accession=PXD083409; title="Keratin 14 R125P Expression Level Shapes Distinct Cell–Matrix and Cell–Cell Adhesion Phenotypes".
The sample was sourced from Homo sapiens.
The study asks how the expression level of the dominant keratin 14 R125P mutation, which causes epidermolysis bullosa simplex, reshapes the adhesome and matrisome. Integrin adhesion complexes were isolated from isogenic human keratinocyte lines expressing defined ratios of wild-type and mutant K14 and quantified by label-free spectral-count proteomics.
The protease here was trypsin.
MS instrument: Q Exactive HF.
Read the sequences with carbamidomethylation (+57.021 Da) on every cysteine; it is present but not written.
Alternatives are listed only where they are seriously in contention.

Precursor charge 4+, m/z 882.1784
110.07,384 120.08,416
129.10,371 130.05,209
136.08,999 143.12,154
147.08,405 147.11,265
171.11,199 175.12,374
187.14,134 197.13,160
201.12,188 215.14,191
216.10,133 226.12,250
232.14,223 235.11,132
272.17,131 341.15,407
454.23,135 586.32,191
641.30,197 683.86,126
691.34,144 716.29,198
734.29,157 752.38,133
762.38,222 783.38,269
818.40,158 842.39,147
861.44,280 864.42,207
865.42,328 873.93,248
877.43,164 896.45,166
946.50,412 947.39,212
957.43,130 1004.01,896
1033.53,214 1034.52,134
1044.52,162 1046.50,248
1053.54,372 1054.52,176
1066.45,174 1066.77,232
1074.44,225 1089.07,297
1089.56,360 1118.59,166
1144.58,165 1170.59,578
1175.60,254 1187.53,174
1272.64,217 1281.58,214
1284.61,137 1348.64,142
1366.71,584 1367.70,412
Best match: SNGTNTSAPQDIYAVN[Deamidated]GIAFHPVHGTLATVGSDGR (medium, 65%); SN[Deamidated]GTNTSAPQDIYAVNGIAFHPVHGTLATVGSDGR (very low, 20%); another sequence or form (very low, 15%)
Protein's organism: Homo sapiens
Peak annotations (first sequence): [(110.07, "immonium H"), (120.08, "immonium F"), (136.08, "immonium Y"), (143.12, "int. AV-CO"), (171.11, "int. AV"), (175.12, "y1"), (187.14, "int. TL-CO"), (197.13, "int. PV"), (201.12, "int. TV"), (215.14, "int. TL"), (216.10, "int. TN"), (226.12, "int. PQ"), (232.14, "y2"), (235.11, "int. YA"), (341.15, "int. PQD"), (454.23, "int. PQDI"), (683.86, "y14²⁺"), (691.34, "y7"), (716.29, "b8-NH3"), (752.38, "y15²⁺"), (762.38, "y8"), (861.44, "y17²⁺"), (946.50, "y19²⁺"), (1004.01, "y20²⁺"), (1033.53, "y11"), (1053.54, "y21²⁺"), (1089.07, "y22²⁺"), (1170.59, "y12"), (1366.71, "y14")]